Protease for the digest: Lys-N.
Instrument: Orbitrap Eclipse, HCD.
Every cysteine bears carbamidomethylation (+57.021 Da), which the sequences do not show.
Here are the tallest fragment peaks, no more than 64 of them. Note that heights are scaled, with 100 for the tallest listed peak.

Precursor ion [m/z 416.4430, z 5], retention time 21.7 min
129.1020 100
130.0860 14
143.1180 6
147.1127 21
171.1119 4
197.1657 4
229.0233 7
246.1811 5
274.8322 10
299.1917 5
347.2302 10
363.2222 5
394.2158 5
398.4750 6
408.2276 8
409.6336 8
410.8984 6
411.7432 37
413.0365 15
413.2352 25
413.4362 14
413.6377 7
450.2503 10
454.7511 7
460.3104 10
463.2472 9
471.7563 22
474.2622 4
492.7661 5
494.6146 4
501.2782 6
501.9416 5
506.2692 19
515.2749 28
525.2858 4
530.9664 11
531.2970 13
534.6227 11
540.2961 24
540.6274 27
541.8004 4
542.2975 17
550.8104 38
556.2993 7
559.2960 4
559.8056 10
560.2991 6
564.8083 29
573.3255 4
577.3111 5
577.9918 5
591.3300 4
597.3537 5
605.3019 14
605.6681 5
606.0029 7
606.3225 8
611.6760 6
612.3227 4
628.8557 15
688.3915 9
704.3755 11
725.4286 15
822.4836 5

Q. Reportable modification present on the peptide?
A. No, none.

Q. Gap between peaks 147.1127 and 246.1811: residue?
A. Difference 99.0684, in line with valine (V) (residue mass 99.0684).

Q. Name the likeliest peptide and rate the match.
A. KRAVSREDSVKPGAHLTVK (0.99)

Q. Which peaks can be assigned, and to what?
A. y1-H2O 129.1020, y1-NH3 130.0860, int. AV-CO 143.1180, y1 147.1127, int. AV 171.1119, y2 246.1811, y8^3 274.8322, y5^2 299.1917, y3 347.2302, y7^2 363.2222, y8^2 411.7432, prec-NH3^5 413.0365, prec-NH3^5 13C 413.2352, prec-NH3^5 13C2 413.4362, prec-NH3^5 13C3 413.6377, y4 460.3104, b8-NH3^2 463.2472, b8^2 471.7563, b14^3 494.6146, b9-H2O^2 506.2692, b9^2 515.2749, b15^3 540.2961, b15^3 13C 540.6274, b10-NH3^2 556.2993, b10^2 564.8083, int. PGAHLT 577.3111, b16^3 577.9918, b17^3 611.6760, b11^2 628.8557, y7 725.4286, y8 822.4836

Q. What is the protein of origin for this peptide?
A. Heterogeneous nuclear ribonucleoprotein A3 (HNRNPA3, P51991), residues 108 to 126.

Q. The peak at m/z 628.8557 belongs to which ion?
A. The ion at m/z 628.8557 is b11^2, corresponding to the first 11 residues (KRAVSREDSVK), charge 2+.

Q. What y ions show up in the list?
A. y1, y2, y3, y4, y5, y7 and y8.

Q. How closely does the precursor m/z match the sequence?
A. Taking 416.4424 as the calculated m/z, the error equals +1.4 ppm.